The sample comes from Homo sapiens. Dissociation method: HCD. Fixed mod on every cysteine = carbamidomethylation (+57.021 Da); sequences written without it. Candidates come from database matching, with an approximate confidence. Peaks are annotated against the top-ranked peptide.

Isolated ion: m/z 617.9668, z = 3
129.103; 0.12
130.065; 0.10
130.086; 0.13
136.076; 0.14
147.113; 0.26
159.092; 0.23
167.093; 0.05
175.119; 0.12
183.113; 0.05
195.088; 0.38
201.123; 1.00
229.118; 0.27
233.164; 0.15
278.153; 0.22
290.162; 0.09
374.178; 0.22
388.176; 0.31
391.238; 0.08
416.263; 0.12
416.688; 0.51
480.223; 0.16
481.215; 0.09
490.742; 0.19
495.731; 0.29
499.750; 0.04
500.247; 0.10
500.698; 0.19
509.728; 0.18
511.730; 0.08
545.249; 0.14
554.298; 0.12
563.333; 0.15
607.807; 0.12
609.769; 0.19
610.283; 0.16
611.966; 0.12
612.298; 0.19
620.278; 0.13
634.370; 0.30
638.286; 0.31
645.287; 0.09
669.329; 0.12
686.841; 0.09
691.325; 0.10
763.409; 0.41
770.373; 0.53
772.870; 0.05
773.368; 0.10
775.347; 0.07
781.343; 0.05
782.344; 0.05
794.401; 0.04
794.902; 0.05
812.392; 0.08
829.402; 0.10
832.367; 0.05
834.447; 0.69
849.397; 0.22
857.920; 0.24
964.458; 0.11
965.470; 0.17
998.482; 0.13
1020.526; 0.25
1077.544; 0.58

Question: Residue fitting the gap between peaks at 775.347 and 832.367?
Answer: Here the gap is 57.020, a match for glycine (G) with its residue mass of 57.021.

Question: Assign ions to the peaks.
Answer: y1 at 175.119 | y4 at 416.263 | y5 at 563.333 | y6 at 634.370 | y7 at 763.409 | y8 at 834.447 | y9 at 1020.526 | y10 at 1077.544 | y11 2+ at 607.807 | y13 2+ at 686.841 | y15 2+ at 772.870 | y16 2+ at 829.402 | y17 2+ at 857.920 | b2 at 195.088 | b5 at 480.223 | b7 at 638.286 | b8 at 775.347 | b8 2+ at 388.176 | b9 at 832.367 | b9 2+ at 416.688 | b10 2+ at 509.728 | b11 2+ at 545.249 | b12 2+ at 609.769 | b13 2+ at 645.287 | y17-NH3 2+ at 849.397 | b3-H2O at 290.162 | b7-H2O at 620.278 | a2 at 167.093 | precursor-H2O 3+ at 611.966 | precursor-NH3 3+ at 612.298 | imm W at 159.092

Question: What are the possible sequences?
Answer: HGLGDTGHGWAEAFAGIR (almost certain, 99%)

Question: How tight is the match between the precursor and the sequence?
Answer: Using the theoretical m/z of 617.9677, one obtains an error of -1.4 ppm.

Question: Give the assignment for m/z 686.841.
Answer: The peak at m/z 686.841 comes from y13 2+, that is, the last 13 residues (TGHGWAEAFAGIR), charge 2+.

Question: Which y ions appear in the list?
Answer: y1, y4, y5, y6, y7, y8, y9, y10, y11, y13, y15, y16 and y17.